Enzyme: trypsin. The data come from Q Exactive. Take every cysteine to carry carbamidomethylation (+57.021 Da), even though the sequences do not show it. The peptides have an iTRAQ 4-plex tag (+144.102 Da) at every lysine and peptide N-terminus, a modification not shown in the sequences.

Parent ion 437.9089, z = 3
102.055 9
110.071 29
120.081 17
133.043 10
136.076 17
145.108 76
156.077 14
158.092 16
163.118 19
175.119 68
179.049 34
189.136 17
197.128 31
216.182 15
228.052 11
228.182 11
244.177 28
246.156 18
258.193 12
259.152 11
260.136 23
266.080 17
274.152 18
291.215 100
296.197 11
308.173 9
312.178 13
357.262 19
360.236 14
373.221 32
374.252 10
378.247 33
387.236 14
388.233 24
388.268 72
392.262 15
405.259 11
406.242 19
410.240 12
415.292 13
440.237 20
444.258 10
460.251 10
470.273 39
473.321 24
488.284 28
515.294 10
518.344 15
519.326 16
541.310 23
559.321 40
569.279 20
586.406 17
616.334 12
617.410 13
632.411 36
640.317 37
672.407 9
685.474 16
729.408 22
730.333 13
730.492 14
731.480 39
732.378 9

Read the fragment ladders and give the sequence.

Precursor: m/z 437.9089; charge: 3+; neutral mass: 1310.705 Da.

With water plus a proton (19.018) as the starting point, the y ladder from the C-terminus reads:
y1 175.119: +156.101 = R
y2 312.178: +137.059 = H
y3 440.237: +128.059 = Q
y4 569.279: +129.042 = E
y5 640.317: +71.038 = A
Going from the last y ion to the whole peptide (MH+): 671.40 = an unassigned stretch

b ladder as read from the N-terminus, with a proton (1.007) as the base:
b1 274.152: +273.145 = E with the terminal +144.10
b2 387.236: +113.084 = L/I
b3 488.284: +101.048 = T
b4 559.321: +71.037 = A
b5 672.407: +113.086 = L/I

The matched sequence, ELTALAEQHR, has a theoretical mass of 1310.706 Da. Note that the steps do not separate L from I.

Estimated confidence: 99%
Identified fragments: 145.11 -> intact tag, 175.12 -> y1+, 559.32 -> b4+, 470.27 -> b3-H2O+, 640.32 -> y5+, 110.07 -> H immonium, 488.28 -> b3+, 541.31 -> b4-H2O+, 569.28 -> y4+, 440.24 -> y3+, 246.16 -> a1+, 274.15 -> b1+, 158.09 -> y1-NH3+, 387.24 -> b2+, 312.18 -> y2+, 102.06 -> E immonium, 672.41 -> b5+